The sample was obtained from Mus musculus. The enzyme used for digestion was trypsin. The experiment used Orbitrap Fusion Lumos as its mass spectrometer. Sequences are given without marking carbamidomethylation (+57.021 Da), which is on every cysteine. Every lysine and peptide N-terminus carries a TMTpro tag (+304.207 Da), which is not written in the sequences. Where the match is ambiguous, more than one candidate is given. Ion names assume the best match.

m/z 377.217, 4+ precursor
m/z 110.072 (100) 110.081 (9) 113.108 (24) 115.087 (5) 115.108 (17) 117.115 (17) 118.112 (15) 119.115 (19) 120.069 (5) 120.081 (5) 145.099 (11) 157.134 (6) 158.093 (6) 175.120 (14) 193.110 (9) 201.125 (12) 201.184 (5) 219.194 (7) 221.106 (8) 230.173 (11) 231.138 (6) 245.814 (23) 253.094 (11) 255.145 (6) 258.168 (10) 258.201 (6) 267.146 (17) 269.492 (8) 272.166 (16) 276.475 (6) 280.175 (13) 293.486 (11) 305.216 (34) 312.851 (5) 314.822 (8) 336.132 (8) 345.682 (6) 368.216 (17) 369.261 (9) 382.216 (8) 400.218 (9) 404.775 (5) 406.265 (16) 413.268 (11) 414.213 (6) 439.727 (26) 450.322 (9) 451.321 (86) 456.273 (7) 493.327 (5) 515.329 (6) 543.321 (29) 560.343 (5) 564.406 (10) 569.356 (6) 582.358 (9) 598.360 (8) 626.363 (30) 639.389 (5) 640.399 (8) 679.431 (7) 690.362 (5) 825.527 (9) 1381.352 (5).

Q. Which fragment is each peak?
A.
ion	m/z
y1 +K	451.321
y2 +L	564.406
y3 +D	679.431
b1 +T	406.265
b2 +H	543.321
b2^2+	272.166
b3 +M[+15.9949]	690.362
b3^2+	345.682
b4^2+ +H	414.213
b4^3+	276.475
b5^3+ +D	314.822
b3-CH4SO	626.363
a2	515.329
immonium H	110.072
whole tag	305.216

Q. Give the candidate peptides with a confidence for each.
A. THM[+15.9949]HDLK
Estimated probability: 0.99

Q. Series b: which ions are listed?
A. b1, b2, b3, b4 and b5.

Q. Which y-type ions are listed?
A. y1, y2 and y3.

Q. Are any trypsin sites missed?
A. Missed cleavages: none.

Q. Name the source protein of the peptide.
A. Septin-5 (Septin5, Q9Z2Q6), residues 290 to 296 (not unique: other genes encoding it, 1).